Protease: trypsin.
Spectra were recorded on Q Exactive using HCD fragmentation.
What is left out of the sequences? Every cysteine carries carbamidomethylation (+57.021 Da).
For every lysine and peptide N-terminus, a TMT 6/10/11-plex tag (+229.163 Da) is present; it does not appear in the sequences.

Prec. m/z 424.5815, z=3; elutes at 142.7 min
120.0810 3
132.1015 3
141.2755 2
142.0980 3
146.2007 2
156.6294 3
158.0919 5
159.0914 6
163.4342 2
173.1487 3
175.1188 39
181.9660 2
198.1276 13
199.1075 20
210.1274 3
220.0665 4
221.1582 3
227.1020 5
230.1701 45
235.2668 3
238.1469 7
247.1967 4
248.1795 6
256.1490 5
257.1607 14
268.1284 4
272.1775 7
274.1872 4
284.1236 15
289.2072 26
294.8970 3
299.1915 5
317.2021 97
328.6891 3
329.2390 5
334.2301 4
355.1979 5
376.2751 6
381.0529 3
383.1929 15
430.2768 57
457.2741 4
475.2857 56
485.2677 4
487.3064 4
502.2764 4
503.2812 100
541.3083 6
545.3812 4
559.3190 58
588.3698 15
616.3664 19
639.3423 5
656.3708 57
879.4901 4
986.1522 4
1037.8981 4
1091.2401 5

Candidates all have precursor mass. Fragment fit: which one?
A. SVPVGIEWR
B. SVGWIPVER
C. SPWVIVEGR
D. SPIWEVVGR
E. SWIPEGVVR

E
Totals of matched b and y ions: 2 for A, 2 for B, 2 for C, 4 for D and 9 for E.

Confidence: very strong
Peak labels:
503.2812,b2
317.2021,b1
559.3190,y5
656.3708,y6
430.2768,y4
475.2857,a2
230.1701,whole tag
175.1188,y1
289.2072,a1
199.1075,int(PE-CO)
616.3664,b3
383.1929,int(PEGV)
284.1236,int(PEG)
588.3698,a3
257.1607,y2-NH3
541.3083,y5-H2O
159.0914,imm(W)
227.1020,int(PE)
158.0919,y1-NH3
639.3423,y6-NH3
485.2677,b2-H2O
274.1872,y2
328.6891,y6 2+